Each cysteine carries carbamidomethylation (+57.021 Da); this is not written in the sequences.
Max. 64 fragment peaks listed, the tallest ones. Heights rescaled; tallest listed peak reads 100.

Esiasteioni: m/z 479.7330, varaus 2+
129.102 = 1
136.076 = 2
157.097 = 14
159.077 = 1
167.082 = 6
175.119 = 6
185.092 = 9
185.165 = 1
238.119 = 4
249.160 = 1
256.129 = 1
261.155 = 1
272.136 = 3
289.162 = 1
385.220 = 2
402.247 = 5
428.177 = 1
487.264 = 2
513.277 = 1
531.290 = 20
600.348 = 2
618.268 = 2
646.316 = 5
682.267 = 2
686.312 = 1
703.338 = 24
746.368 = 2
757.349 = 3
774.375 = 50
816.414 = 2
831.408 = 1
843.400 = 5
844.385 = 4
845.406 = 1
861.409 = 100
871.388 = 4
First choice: DTGGPLENR, 80% / DTGGPELNR, 5%
These differ by one swap of neighbours.
What each peak is (first sequence):
- y4, 531.290
- y1, 175.119
- y2-NH3, 272.136
- y2, 289.162
- b5, 428.177
- y4-H2O, 513.277

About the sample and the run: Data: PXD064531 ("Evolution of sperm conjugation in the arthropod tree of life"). Sample conditions: organism: Cuerna striata; material: spermatostyles (pooled from several males); extract: SDS-PAGE gel slice, in-gel tryptic digest; fraction: gel slice 2. Digestion was done with trypsin. Tandem mass spectra were obtained on Orbitrap Fusion Lumos.